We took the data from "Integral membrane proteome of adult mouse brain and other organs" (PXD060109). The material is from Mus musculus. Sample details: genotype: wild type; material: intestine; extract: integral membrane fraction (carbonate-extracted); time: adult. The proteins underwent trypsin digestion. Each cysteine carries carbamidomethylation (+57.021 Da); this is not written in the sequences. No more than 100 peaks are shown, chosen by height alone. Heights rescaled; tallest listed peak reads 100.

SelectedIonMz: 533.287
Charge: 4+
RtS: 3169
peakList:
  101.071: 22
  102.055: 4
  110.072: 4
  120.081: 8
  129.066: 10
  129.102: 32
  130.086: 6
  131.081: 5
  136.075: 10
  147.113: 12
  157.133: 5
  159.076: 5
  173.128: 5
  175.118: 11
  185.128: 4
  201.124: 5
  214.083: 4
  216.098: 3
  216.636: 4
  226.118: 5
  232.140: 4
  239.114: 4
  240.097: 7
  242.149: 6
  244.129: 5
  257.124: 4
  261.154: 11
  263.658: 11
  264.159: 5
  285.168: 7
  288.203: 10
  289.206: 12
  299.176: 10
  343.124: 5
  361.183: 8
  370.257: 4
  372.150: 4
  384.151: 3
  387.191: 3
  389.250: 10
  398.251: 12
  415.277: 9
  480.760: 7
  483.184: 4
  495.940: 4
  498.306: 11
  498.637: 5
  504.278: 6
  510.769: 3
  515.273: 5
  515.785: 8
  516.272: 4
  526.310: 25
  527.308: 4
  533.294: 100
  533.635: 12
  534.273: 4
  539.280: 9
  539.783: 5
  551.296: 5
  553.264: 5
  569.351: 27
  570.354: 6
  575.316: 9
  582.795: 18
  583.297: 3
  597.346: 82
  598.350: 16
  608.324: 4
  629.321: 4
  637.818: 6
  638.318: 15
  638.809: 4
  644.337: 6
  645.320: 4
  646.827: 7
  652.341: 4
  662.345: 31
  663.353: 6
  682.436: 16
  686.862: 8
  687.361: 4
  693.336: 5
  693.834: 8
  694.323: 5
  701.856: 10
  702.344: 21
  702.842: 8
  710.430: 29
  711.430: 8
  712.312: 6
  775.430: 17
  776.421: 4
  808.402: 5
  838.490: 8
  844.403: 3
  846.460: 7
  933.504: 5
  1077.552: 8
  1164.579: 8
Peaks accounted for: 101.071 imm(Q), 129.102 y1-H2O, 130.086 y1-NH3, 131.081 y2^2+, 147.113 y1, 157.133 AL-CO internal, 159.076 SA internal, 173.128 LS-CO internal, 185.128 AL internal, 201.124 LS internal, 216.098 QS internal, 242.149 QL internal, 244.129 y2-NH3, 257.124 QQ internal, 261.154 y2, 263.658 b4^2+, 264.159 b4^2+ iso1, 285.168 b2, 299.176 b5^2+, 370.257 a3, 389.250 y3, 398.251 b3, 504.278 y4, 510.769 y10^2+, 526.310 b4, 527.308 b4 iso1, 539.280 y11^2+, 539.783 y11^2+ iso1, 569.351 a5, 570.354 a5 iso1, 575.316 y5, 582.795 y12^2+, 583.297 y12^2+ iso1, 597.346 b5, 598.350 b5 iso1, 637.818 y13-H2O^2+, 638.318 y13-NH3^2+, 644.337 y6-H2O, 645.320 y6-NH3, 646.827 y13^2+, 662.345 y6, 663.353 y6 iso1, 682.436 a6, 702.344 y14-NH3^2+, 702.842 y14-NH3^2+ iso1, 710.430 b6, 711.430 b6 iso1, 775.430 y7, 838.490 b7, 846.460 y8, 933.504 y9, 1077.552 y11, 1164.579 y12
Sequence: RQLQALQQSGSSALSADKNK
Probability correct: 99%
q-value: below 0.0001